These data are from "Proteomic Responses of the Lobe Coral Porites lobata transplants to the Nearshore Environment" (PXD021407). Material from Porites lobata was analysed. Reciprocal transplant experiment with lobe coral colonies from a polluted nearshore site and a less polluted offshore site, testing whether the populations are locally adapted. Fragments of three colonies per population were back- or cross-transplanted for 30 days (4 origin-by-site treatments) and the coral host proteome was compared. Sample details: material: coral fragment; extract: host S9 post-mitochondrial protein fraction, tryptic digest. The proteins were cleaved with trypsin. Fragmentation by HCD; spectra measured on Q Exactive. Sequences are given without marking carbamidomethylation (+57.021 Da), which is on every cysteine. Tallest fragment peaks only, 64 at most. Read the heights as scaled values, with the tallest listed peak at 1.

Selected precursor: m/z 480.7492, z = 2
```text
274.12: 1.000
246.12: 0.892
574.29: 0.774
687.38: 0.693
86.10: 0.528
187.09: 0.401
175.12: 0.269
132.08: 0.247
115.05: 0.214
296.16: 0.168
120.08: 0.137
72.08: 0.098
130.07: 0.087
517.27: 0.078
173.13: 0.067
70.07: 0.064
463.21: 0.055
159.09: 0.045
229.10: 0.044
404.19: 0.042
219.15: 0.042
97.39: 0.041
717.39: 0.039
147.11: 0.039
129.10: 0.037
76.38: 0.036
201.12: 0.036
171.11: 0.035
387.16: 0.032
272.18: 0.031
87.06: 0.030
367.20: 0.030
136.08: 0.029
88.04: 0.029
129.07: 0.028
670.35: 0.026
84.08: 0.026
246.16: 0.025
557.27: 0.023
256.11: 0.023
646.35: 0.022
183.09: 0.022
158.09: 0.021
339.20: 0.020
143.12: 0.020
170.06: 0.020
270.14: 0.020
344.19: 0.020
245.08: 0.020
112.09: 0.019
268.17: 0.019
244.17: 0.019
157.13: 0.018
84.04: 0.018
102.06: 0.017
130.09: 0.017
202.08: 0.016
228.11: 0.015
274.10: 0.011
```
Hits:
1. SWIGLNDR (confidence 0.99)
Mods: none
Monoisotopic mass: 959.4825 Da
Precursor error: +1.4 ppm
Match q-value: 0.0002
Ions assigned:
mz,ion
86.10,Imm-L/I
87.06,Imm-N
88.04,Imm-D
112.09,Imm-R-NH3
143.12,IG-CO internal
158.09,y(1)-NH3
159.09,Imm-W
171.11,IG internal
175.12,y(1)
246.12,a(2)
256.11,b(2)-H2O
274.12,b(2)
344.19,y(6)++
387.16,y(3)-NH3
404.19,y(3)
517.27,y(4)
557.27,y(5)-NH3
574.29,y(5)
670.35,y(6)-NH3
687.38,y(6)